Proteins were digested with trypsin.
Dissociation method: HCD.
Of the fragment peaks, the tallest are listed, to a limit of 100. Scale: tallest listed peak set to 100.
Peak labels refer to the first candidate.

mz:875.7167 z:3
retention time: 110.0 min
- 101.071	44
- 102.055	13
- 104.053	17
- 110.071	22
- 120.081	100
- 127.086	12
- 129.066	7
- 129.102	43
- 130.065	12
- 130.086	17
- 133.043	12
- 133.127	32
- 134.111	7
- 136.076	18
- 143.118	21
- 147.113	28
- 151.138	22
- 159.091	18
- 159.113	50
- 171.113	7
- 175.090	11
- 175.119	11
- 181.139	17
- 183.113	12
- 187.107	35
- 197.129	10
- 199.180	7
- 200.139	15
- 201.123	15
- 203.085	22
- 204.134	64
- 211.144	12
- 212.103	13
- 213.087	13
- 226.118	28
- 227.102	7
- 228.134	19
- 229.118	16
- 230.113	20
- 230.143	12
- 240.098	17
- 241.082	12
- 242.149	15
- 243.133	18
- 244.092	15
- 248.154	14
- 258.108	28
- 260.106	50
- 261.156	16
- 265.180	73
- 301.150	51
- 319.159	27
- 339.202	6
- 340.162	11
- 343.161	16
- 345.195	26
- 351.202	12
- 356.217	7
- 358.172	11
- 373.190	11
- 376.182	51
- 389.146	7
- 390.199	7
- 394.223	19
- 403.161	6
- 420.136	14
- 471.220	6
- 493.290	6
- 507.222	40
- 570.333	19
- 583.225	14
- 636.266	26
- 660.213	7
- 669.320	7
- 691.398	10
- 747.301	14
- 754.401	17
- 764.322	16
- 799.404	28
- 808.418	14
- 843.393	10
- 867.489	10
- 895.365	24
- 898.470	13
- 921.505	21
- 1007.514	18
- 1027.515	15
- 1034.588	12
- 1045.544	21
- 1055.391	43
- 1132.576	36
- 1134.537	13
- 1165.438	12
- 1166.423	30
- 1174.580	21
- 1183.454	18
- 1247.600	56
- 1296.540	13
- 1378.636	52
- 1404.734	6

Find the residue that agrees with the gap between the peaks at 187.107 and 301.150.
The interval measures 114.043 and matches asparagine (N), residue mass 114.043.

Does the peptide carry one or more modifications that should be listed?
Yes. Mods: carbamidomethylation on C14 and deamidation on N20.

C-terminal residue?
Lysine, written K.

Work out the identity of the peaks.
- 147.11: y1
- 204.13: y2
- 319.16: y3
- 376.18: y4
- 507.22: y5
- 636.27: y6
- 764.32: y7
- 895.37: y8
- 1055.39: y9
- 1183.45: y10
- 1296.54: y11
- 187.11: b2
- 301.15: b3
- 843.39: b7
- 129.10: y1-H2O
- 130.09: y1-NH3
- 358.17: y4-H2O
- 747.30: y7-NH3
- 1165.44: y10-H2O
- 1166.42: y10-NH3
- 583.23: y10-H2O++
- 159.11: a2
- 343.16: int. NLD
- 389.15: int. MQE
- 420.14: int. QC(+57.02)M
- 471.22: int. NLDQ
- 101.07: Imm-Q
- 102.06: Imm-E
- 104.05: Imm-M
- 133.04: Imm-C(cam)
- 159.09: Imm-W

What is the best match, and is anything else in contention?
SVNLDQWTQEQIQC(+57.02)MQEMGN(+0.98)GK
Probability: 99%